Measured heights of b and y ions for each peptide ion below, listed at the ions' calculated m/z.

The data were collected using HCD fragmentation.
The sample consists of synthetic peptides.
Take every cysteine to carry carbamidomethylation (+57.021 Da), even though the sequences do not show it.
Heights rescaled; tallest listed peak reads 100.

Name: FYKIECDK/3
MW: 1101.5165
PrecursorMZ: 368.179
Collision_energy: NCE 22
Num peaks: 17
147.113 3 y1
211.589 1 y3^2
220.121 1 b3^2
262.140 1 y2
311.139 2 b2
332.652 1 y5^2
341.184 1 b5^2
396.700 31 y6^2
421.199 1 b6^2
422.170 7 y3
439.234 1 b3
478.231 100 y7^2
551.213 9 y4
552.318 1 b4
664.297 31 y5
681.361 1 b5
792.392 2 y6

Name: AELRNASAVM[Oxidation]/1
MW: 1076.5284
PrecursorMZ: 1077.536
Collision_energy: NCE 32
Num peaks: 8
201.087 9 b2
265.122 10 y2
314.171 6 b3
470.272 49 b4
584.315 28 b5
742.384 8 b7
877.456 89 y8
912.490 100 b9

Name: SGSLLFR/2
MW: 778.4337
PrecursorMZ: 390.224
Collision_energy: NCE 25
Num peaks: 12
145.061 30 b2
175.119 12 y1
232.093 21 b3
274.681 3 y4^2
318.197 2 y5^2
322.187 37 y2
345.177 4 b4
435.271 100 y3
458.261 2 b5
548.355 39 y4
635.388 50 y5
692.409 21 y6

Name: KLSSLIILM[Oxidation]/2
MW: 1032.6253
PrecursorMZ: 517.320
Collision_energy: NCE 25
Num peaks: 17
166.053 100 y1
242.186 2 b2
279.137 85 y2
321.713 1 b6^2
329.218 2 b3
378.255 3 b7^2
392.221 24 y3
416.250 1 b4
434.797 3 b8^2
505.305 8 y4
529.334 12 b5
618.390 1 y5
642.419 46 b6
705.422 1 y6
755.503 88 b7
792.454 1 y7
868.587 78 b8

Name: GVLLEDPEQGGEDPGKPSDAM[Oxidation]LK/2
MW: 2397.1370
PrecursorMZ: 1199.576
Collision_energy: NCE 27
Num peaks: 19
270.181 14 b3
383.265 8 b4
478.269 18 y4
512.308 6 b5
627.335 8 b6
777.381 39 y7
886.412 81 y17^2
905.476 6 y8
943.925 21 y18^2
981.489 8 b9
1059.550 100 y10
1064.989 11 y20^2
1121.531 6 y21^2
1174.577 5 y11
1224.574 5 b12
1339.601 59 b13
1417.663 8 y14
1771.817 15 y17
1920.882 6 b19